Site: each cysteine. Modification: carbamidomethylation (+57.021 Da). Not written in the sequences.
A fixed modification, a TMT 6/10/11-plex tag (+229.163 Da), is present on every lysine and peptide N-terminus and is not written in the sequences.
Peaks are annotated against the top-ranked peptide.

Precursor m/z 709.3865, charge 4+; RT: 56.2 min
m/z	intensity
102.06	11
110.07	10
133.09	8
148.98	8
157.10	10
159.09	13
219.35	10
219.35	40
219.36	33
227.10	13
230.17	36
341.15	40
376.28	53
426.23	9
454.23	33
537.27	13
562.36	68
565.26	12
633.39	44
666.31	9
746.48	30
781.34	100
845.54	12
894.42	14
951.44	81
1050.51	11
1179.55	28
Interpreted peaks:
102.06: E immonium
157.10: internal-GV
159.09: W immonium
227.10: internal-EP
230.17: intact tag
341.15: internal-PEN
376.28: y1
454.23: internal-PENI
537.27: b2
562.36: y2
633.39: y3
666.31: b3
746.48: y4
781.34: b4
845.54: y5
894.42: b5
951.44: b6
1050.51: b7
1179.55: b8
Assignment: FCEDIGVEPENIIMLVLAWK - 99%
Modified residues: only the fixed ones; Formula: C125[13C]8H210N26[15N]2O35S2; Precursor error: +0.2 ppm; Intensity explained: 82%; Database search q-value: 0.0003; Taxon: Homo sapiens; Residues the ladder does not order: F1-C2, P9-L15

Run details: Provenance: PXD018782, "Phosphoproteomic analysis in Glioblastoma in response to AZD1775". The sample originates from Homo sapiens. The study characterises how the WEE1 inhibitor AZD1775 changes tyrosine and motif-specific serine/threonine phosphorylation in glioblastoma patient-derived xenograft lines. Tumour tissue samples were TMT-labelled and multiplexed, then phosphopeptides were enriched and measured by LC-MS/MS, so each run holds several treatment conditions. Protease used: trypsin. Frag. method: HCD.